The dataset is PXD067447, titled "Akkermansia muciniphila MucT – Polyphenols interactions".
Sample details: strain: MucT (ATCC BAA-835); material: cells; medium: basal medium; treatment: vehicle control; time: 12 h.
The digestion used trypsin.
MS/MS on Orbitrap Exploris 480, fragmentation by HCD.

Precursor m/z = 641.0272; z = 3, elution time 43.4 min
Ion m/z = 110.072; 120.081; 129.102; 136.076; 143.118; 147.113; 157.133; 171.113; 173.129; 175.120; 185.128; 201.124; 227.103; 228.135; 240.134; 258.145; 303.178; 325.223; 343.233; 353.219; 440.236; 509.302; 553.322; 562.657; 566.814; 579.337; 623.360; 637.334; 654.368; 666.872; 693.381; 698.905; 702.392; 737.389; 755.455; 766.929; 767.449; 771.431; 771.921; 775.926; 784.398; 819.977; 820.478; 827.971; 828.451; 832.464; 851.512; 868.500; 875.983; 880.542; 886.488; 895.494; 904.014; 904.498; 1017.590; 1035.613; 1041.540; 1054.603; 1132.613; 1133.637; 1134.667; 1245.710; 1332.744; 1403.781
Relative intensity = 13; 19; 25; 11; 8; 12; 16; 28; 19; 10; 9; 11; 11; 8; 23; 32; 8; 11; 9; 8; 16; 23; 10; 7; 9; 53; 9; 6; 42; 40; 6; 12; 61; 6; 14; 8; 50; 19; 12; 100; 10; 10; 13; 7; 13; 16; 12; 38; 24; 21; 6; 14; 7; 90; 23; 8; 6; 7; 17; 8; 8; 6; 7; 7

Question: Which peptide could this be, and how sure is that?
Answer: IGSLFASLDHLITLHQR [near certain, 99%]

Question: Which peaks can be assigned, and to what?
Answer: Imm-H at 110.072 | Imm-F at 120.081 | a2 at 143.118 | b2 at 171.113 | internal SL-CO at 173.129 | y1 at 175.120 | internal SL at 201.124 | b3-H2O at 240.134 | b3 at 258.145 | y2 at 303.178 | b4-H2O at 353.219 | y3 at 440.236 | y8++ at 509.302 | y4 at 553.322 | y9++ at 566.814 | y10++ at 623.360 | y5-NH3 at 637.334 | y5 at 654.368 | y11++ at 666.872 | y12-H2O++ at 693.381 | y12++ at 702.392 | y13-H2O++ at 766.929 | y6 at 767.449 | b8-H2O at 771.431 | y13++ at 775.926 | y14++ at 832.464 | y15++ at 875.983 | y7 at 880.542 | y16-H2O++ at 895.494 | y16++ at 904.498 | y8 at 1017.590 | b10 at 1041.540 | y9 at 1132.613 | y10 at 1245.710 | y11 at 1332.744 | y12 at 1403.781

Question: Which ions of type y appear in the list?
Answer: y1, y2, y3, y4, y5, y6, y7, y8, y9, y10, y11, y12, y13, y14, y15 and y16.

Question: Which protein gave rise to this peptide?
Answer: Restriction modification system DNA specificity domain (Amuc_1914, B2UNL1), residues 174 to 190.

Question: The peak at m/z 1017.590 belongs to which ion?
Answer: What appears at m/z 1017.590 is y8, namely the last 8 residues (HLITLHQR), charge 1+.